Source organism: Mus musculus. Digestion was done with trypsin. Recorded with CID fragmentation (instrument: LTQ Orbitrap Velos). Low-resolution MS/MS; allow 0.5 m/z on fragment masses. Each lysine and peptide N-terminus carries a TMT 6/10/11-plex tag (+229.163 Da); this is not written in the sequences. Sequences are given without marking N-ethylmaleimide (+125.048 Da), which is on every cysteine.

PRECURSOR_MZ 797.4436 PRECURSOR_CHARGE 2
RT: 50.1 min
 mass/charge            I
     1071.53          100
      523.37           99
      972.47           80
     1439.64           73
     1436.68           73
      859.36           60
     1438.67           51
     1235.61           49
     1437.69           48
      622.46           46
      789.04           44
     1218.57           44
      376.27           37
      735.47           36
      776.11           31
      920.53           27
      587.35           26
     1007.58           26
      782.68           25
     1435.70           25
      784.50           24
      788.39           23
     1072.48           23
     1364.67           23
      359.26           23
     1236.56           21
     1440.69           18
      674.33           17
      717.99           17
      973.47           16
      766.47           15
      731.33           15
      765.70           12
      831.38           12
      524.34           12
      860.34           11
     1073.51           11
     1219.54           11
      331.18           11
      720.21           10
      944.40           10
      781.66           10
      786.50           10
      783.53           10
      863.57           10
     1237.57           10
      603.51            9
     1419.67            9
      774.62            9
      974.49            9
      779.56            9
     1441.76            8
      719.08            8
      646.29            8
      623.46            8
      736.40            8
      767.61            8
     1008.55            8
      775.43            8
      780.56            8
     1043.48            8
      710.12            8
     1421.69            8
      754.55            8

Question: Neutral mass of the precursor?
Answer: Result 1592.873 Da; calc: (m/z − 1.00728) × 2.

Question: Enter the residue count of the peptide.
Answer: A total of 9 residues.

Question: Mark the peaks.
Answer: 376.27 y1, 523.37 y2, 622.46 y3, 735.47 y4, 863.57 y5, 920.53 y6, 1007.58 y7, 1235.61 y8, 587.35 b2, 674.33 b3, 731.33 b4, 859.36 b5, 972.47 b6, 1071.53 b7, 1218.57 b8, 331.18 a1, 646.29 a3, 831.38 a5, 1043.48 a7, 359.26 b1 or y1-NH3, 788.39 p-H2O 2+, 524.34 y2 isotope, 623.46 y3 isotope, 736.40 y4 isotope, 860.34 b5 isotope, 973.47 b6 isotope, 1008.55 y7 isotope, 1072.48 b7 isotope, 1219.54 b8 isotope, 1236.56 y8 isotope

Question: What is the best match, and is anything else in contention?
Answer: ECSGQLVFK
Confidence: near certain

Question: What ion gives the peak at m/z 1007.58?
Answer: The ion at m/z 1007.58 is y7, corresponding to the last 7 residues (SGQLVFK), charge 1+.

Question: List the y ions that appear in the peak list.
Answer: y1, y2, y3, y4, y5, y6, y7 and y8.

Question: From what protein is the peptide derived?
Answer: Poly [ADP-ribose] polymerase 1 (Parp1, P11103), residues 297 to 305.